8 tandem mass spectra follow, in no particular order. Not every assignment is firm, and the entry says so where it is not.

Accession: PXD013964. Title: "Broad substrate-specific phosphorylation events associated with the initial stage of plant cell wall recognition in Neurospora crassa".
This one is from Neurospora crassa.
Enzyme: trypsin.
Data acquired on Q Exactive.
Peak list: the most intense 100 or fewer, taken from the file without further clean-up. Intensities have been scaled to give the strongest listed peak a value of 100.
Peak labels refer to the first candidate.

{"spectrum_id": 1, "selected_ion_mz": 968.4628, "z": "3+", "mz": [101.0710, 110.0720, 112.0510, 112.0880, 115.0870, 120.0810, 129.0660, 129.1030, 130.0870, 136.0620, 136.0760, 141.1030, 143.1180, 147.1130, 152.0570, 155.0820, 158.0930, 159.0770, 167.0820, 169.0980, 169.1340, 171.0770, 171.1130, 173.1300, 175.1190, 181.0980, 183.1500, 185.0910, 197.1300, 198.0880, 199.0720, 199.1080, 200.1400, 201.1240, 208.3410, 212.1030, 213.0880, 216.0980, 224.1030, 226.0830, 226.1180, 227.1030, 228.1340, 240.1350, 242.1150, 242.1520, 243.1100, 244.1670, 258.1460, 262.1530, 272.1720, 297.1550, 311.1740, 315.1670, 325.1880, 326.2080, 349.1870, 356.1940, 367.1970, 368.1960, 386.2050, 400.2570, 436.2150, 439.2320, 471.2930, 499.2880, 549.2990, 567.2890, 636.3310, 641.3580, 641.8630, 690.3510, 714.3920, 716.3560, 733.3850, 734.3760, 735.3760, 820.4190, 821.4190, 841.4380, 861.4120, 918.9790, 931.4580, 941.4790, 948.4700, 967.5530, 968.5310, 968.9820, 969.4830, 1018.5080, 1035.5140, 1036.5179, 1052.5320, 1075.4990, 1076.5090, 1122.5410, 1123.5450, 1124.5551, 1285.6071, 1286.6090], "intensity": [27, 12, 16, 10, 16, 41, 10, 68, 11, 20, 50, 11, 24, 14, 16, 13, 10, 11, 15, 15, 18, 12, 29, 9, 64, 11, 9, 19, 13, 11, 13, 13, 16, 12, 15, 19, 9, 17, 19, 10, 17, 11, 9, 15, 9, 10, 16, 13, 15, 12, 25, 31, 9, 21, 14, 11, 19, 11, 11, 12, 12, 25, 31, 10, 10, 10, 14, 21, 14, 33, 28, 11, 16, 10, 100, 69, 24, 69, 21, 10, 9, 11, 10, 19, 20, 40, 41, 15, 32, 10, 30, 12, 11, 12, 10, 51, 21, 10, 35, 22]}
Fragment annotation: [(101.0710, "immonium Q"), (112.0880, "immonium R-NH3"), (136.0760, "immonium Y"), (143.1180, "a2"), (158.0930, "y1-NH3"), (167.0820, "internal SP-H2O"), (171.1130, "b2"), (173.1300, "internal LS-CO"), (175.1190, "y1"), (181.0980, "internal TP-H2O"), (185.0910, "internal SP"), (198.0880, "internal SQ-H2O"), (199.1080, "internal TP"), (200.1400, "internal NL-CO"), (201.1240, "internal LS"), (212.1030, "internal PN"), (216.0980, "internal SQ"), (228.1340, "internal NL"), (240.1350, "b3-H2O"), (242.1520, "internal QL"), (243.1100, "internal NQ"), (258.1460, "b3"), (262.1530, "y2"), (297.1550, "b4-H2O"), (315.1670, "b4"), (325.1880, "internal PNL"), (349.1870, "y3"), (356.1940, "internal LNQ"), (367.1970, "y7^2"), (436.2150, "y4"), (439.2320, "internal PNLN"), (471.2930, "a6"), (499.2880, "b6"), (549.2990, "y5"), (567.2890, "internal PNLNQ"), (636.3310, "y6"), (716.3560, "y7-NH3"), (733.3850, "y7"), (820.4190, "y8"), (821.4190, "y8 isotope"), (841.4380, "b10-H3PO4"), (931.4580, "y9-NH3"), (948.4700, "y9"), (1035.5140, "y10"), (1036.5179, "y10 isotope"), (1052.5320, "b12-H3PO4"), (1122.5410, "y11"), (1123.5450, "y11 isotope"), (1124.5551, "y11 2nd isotope"), (1285.6071, "y12"), (1286.6090, "y12 isotope")]
ID: GLSGIATAS(+79.97)TPNLNQLYSSQSPSLSSSR
Confidence: 40%
Alternative assignments: GLSGIATAST(+79.97)PNLNQLYSSQSPSLSSSR 35%; GLSGIAT(+79.97)ASTPNLNQLYSSQSPSLSSSR 25%
The peaks do not settle the modification site.

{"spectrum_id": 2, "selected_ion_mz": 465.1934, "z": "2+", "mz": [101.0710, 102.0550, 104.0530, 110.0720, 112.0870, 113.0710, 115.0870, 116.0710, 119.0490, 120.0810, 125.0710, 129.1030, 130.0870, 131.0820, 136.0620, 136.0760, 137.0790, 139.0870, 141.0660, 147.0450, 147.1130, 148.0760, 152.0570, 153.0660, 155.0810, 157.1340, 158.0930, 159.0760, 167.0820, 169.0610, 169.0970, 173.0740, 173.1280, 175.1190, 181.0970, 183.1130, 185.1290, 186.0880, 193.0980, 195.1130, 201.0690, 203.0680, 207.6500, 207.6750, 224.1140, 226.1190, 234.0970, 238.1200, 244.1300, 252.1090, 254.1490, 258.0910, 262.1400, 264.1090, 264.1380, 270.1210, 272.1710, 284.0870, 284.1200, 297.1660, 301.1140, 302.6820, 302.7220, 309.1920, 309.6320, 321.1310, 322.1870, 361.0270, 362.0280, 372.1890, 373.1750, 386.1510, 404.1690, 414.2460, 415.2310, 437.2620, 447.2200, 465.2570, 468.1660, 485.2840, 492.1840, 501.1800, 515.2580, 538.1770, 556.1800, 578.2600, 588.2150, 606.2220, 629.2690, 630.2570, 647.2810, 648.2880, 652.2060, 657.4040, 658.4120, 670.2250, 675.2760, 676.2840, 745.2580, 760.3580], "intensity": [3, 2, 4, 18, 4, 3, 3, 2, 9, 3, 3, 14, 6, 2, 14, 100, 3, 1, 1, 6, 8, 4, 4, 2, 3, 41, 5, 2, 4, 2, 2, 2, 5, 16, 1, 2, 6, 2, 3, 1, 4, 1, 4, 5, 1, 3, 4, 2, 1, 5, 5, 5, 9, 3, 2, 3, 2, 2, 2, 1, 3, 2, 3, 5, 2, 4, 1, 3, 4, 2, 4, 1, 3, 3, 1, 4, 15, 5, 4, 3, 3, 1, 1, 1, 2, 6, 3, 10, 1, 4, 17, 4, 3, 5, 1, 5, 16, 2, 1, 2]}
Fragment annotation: [(101.0710, "immonium Q"), (104.0530, "immonium M"), (129.1030, "y1-H2O"), (130.0870, "y1-NH3"), (147.1130, "y1"), (157.1340, "a2"), (185.1290, "b2"), (224.1140, "y4^2"), (244.1300, "y2-H2O"), (254.1490, "b3-H3PO4"), (262.1400, "y2"), (301.1140, "internal GQD"), (372.1890, "y3-H2O"), (373.1750, "y3-NH3"), (447.2200, "y4"), (578.2600, "y5"), (647.2810, "y6-H3PO4"), (648.2880, "y6-H3PO4 isotope"), (745.2580, "y6")]
ID: ALS(+79.97)MGQDK
Confidence: 99%
Alternative assignments: n/a
Monoisotopic mass: 928.3725 Da
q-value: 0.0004

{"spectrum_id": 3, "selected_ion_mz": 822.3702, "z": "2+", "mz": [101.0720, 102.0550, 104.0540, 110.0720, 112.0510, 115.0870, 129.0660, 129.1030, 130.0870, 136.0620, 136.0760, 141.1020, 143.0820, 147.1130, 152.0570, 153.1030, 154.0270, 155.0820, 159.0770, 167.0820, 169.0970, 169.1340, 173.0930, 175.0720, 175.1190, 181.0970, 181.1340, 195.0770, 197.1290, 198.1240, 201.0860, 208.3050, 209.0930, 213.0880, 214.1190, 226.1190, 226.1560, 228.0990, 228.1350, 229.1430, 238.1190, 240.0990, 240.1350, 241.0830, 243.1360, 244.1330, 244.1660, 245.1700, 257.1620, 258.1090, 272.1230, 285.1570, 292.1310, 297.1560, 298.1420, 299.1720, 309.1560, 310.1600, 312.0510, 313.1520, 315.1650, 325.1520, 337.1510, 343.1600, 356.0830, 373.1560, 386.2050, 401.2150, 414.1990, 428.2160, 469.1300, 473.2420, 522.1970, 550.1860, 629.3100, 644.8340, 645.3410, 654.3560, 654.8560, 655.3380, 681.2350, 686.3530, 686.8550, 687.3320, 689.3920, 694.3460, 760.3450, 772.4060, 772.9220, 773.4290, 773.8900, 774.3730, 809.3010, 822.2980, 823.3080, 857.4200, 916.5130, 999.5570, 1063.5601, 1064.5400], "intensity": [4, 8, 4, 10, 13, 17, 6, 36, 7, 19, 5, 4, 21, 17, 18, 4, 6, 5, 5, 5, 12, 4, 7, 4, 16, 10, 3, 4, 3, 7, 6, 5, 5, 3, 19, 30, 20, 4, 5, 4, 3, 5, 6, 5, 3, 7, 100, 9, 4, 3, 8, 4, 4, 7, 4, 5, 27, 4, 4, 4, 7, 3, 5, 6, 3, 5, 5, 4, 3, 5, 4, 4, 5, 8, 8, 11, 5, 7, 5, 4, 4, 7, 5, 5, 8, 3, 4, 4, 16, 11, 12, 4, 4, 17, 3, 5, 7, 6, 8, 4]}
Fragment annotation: [(101.0720, "immonium Q"), (104.0540, "immonium M"), (129.1030, "y1-H2O"), (130.0870, "y1-NH3"), (147.1130, "y1"), (175.0720, "b2"), (226.1560, "y2-H2O"), (228.1350, "internal GGI"), (244.1660, "y2"), (245.1700, "y2 isotope"), (258.1090, "b3-H3PO4"), (315.1650, "internal GGIS"), (356.0830, "b3"), (373.1560, "internal PQM(+15.99)"), (644.8340, "y13^2"), (645.3410, "y13^2 isotope"), (686.3530, "y14-H3PO4^2"), (686.8550, "y14-H3PO4^2 isotope"), (689.3920, "y7"), (916.5130, "y10"), (999.5570, "y11-CH4SO"), (1063.5601, "y11")]
ID: SST(+79.97)PQM(+15.99)GGISGTSIPK
Confidence: 98%
Alternative assignments: n/a
Monoisotopic mass: 1642.7274 Da
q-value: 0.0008

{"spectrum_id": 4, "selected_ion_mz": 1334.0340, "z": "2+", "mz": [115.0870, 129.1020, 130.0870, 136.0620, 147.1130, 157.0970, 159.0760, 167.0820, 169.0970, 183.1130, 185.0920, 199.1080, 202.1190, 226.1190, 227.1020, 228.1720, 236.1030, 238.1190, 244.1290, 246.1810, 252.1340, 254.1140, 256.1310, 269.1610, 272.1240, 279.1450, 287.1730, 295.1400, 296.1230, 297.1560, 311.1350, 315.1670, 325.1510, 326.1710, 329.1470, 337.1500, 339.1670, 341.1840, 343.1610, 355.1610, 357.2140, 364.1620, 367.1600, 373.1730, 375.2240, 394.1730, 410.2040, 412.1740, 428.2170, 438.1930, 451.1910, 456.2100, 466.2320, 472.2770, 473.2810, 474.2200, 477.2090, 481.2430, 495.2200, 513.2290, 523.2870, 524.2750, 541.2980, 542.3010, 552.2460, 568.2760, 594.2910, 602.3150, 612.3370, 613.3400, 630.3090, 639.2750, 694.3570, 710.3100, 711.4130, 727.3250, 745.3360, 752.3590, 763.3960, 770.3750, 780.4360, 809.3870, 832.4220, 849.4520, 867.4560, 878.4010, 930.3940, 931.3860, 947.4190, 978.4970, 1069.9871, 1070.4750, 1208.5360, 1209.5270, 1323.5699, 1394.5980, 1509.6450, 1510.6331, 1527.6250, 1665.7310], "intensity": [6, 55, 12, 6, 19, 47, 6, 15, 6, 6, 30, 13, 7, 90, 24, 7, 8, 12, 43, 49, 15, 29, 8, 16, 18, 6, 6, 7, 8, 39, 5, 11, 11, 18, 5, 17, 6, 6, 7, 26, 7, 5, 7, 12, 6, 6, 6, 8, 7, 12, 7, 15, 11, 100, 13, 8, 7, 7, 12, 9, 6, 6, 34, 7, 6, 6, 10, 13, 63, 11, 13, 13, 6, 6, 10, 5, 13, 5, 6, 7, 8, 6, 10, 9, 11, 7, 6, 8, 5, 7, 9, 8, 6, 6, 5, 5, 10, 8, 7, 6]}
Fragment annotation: [(129.1020, "a2"), (130.0870, "y1-NH3"), (147.1130, "y1"), (157.0970, "b2"), (159.0760, "internal SA"), (167.0820, "internal PS-H2O"), (169.0970, "internal AP"), (185.0920, "internal PS"), (199.1080, "internal PE-CO"), (226.1190, "b3-H2O"), (227.1020, "internal PE"), (228.1720, "y2-H2O"), (238.1190, "internal SAP-H2O"), (244.1290, "b3"), (246.1810, "y2"), (254.1140, "internal PSS-H2O"), (256.1310, "internal SAP"), (272.1240, "internal PSS"), (287.1730, "a4"), (297.1560, "b4-H2O"), (315.1670, "b4"), (326.1710, "internal PEV"), (343.1610, "internal SAPS"), (357.2140, "y3-H2O"), (373.1730, "internal PSST"), (375.2240, "y3"), (472.2770, "y4"), (473.2810, "y4 isotope"), (474.2200, "internal PSSTT"), (481.2430, "b6-H2O"), (541.2980, "y5-H3PO4"), (542.3010, "y5-H3PO4 isotope"), (568.2760, "b7-H2O"), (612.3370, "y6-H3PO4"), (613.3400, "y6-H3PO4 isotope"), (639.2750, "y5"), (710.3100, "y6"), (770.3750, "b9-H2O"), (809.3870, "y7"), (878.4010, "y8-H3PO4")]
ID: GVSAPSSTTGVDADDDESS(+79.97)VAS(+79.97)PEVK
Confidence: 55%
Alternative assignments: GVSAPSSTTGVDADDDES(+79.97)SVAS(+79.97)PEVK 25%
The peaks do not settle the modification site.

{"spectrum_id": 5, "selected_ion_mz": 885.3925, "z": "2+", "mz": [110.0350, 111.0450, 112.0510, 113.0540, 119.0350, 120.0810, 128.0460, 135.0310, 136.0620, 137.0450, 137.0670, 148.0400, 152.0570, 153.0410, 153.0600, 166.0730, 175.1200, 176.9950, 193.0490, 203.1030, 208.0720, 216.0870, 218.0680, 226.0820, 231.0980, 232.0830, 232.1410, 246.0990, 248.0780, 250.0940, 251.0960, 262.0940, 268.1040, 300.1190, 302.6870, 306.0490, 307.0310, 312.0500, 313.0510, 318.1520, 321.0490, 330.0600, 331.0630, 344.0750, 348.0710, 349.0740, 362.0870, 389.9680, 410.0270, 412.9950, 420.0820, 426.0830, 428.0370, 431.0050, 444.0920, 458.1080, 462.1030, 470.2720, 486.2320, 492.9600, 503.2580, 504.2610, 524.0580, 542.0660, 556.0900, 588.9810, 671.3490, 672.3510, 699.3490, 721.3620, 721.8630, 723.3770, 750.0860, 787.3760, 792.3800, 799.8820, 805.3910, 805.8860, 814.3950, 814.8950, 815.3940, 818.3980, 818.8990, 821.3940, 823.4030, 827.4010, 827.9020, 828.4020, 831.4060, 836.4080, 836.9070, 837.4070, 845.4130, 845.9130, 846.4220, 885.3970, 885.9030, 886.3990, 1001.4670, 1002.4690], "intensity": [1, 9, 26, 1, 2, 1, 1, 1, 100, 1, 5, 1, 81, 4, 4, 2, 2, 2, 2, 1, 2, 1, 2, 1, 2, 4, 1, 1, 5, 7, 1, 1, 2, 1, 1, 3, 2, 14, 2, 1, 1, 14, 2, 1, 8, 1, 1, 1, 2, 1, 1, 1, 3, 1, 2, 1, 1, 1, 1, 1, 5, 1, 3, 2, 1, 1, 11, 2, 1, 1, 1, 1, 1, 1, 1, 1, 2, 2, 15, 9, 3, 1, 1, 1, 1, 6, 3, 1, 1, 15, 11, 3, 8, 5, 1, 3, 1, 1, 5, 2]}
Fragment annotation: [(175.1200, "y1"), (203.1030, "a2"), (231.0980, "b2"), (232.1410, "y2"), (300.1190, "b3-H2O"), (486.2320, "y5-NH3"), (503.2580, "y5"), (504.2610, "y5 isotope"), (671.3490, "y7"), (672.3510, "y7 isotope"), (721.3620, "y16-H3PO4^2"), (721.8630, "y16-H3PO4^2 isotope"), (831.4060, "b9"), (836.4080, "precursor-H3PO4^2"), (836.9070, "precursor-H3PO4^2 isotope"), (837.4070, "precursor-H3PO4^2 2nd isotope"), (885.3970, "precursor^2"), (885.9030, "precursor^2 isotope"), (886.3990, "precursor^2 2nd isotope"), (1001.4670, "b11-H3PO4"), (1002.4690, "b11-H3PO4 isotope")]
ID: TESAAASGRTS(+79.97)PAPSSGR
Confidence: 40%
Alternative assignments: TESAAAS(+79.97)GRTSPAPSSGR 10%; TES(+79.97)AAASGRTSPAPSSGR 5%
The peaks do not settle the modification site.

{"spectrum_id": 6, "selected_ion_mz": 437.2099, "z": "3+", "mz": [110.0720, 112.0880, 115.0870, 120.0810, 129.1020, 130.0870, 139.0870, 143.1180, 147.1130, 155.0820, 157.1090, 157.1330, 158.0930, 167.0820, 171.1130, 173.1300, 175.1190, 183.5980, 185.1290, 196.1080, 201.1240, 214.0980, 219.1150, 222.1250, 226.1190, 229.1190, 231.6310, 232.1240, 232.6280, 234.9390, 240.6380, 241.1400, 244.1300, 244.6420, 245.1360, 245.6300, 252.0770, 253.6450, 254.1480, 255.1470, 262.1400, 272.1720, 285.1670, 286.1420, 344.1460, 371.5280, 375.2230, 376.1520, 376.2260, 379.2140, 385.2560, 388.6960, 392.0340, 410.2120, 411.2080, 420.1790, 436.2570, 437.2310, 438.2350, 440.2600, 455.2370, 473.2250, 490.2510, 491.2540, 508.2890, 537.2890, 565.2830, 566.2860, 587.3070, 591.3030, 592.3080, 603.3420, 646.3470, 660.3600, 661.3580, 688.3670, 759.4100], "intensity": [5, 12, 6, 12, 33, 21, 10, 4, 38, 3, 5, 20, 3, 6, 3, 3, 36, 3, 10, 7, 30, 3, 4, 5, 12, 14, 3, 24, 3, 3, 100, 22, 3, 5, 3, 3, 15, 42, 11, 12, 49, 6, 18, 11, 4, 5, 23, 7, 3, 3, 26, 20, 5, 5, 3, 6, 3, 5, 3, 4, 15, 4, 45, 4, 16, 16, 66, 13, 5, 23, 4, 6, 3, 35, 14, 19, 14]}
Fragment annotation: [(112.0880, "immonium R-NH3"), (129.1020, "y1-H2O"), (130.0870, "y1-NH3"), (147.1130, "y1"), (244.1300, "y2-H2O"), (245.6300, "y4^2"), (262.1400, "y2"), (285.1670, "b2"), (286.1420, "internal GID"), (344.1460, "internal DLD"), (375.2230, "y3"), (376.2260, "y3 isotope"), (379.2140, "y7^2"), (455.2370, "b4-H3PO4"), (473.2250, "y4-NH3"), (490.2510, "y4"), (491.2540, "y4 isotope"), (603.3420, "y5"), (660.3600, "y6"), (661.3580, "y6 isotope")]
ID: RQTS(+79.97)PGIDLDK
Confidence: 65%
Alternative assignments: RQT(+79.97)SPGIDLDK 35%
The peaks do not settle the modification site.

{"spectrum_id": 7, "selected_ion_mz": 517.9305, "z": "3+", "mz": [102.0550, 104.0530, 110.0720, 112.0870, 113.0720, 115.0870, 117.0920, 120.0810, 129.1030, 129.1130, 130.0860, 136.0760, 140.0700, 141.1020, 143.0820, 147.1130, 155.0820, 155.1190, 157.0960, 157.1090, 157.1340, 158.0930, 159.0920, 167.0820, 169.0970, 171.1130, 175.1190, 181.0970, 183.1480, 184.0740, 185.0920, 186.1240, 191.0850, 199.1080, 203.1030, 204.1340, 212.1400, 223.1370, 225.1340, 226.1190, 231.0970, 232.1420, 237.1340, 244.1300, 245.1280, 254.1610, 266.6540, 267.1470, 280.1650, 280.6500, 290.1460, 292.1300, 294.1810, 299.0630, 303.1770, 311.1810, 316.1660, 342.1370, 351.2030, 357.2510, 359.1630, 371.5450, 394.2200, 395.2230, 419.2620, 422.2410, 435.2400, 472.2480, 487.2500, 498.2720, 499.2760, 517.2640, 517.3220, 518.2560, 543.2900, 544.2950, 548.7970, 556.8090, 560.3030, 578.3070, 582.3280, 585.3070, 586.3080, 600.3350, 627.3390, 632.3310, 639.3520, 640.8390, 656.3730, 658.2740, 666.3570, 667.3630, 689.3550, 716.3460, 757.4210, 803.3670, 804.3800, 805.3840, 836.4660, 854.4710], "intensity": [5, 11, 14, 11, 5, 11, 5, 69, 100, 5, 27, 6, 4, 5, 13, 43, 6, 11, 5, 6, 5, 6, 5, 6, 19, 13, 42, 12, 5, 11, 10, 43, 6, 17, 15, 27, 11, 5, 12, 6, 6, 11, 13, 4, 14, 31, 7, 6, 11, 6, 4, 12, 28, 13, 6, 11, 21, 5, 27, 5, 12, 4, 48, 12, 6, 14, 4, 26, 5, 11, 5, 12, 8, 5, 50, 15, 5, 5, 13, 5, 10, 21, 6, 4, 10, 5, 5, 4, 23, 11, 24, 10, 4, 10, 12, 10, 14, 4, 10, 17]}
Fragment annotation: none made
ID: unknown

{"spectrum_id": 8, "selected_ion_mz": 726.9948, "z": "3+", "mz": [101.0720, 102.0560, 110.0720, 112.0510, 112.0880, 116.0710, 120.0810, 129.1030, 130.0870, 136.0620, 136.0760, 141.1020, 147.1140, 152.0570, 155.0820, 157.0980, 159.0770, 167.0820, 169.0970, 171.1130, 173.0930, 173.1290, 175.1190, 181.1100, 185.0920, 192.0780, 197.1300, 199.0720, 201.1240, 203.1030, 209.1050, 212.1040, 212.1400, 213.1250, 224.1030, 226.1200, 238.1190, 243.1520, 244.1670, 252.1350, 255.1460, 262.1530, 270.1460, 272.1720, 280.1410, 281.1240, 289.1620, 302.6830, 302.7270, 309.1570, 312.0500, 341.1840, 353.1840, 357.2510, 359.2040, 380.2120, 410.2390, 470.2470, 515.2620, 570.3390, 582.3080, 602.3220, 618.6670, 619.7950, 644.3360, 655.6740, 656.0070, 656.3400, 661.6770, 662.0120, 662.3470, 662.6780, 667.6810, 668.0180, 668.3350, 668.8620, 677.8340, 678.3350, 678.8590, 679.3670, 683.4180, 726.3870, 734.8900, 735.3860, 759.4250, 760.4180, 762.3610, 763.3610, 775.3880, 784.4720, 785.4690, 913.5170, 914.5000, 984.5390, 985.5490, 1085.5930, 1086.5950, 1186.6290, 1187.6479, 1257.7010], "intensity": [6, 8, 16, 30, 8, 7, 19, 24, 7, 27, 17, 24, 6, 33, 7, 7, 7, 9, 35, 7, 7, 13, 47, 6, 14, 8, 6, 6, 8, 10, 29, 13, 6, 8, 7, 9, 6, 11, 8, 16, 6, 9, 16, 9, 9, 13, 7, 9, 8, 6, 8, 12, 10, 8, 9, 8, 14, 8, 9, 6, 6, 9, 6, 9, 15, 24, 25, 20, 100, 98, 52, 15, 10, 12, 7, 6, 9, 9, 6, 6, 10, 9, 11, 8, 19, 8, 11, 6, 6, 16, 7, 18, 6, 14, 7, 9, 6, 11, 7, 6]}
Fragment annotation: [(102.0560, "a1"), (112.0880, "immonium R-NH3"), (136.0760, "immonium Y"), (159.0770, "a2"), (175.1190, "y1"), (243.1520, "y4^2"), (515.2620, "b5"), (602.3220, "y12-H3PO4^2"), (775.3880, "y7-NH3")]
ID: EGTARPVS(+79.97)ATGS(+79.97)IGYSPGRR
Confidence: 45%
Alternative assignments: EGTARPVS(+79.97)AT(+79.97)GSIGYSPGRR 30%
The peaks do not settle the modification site.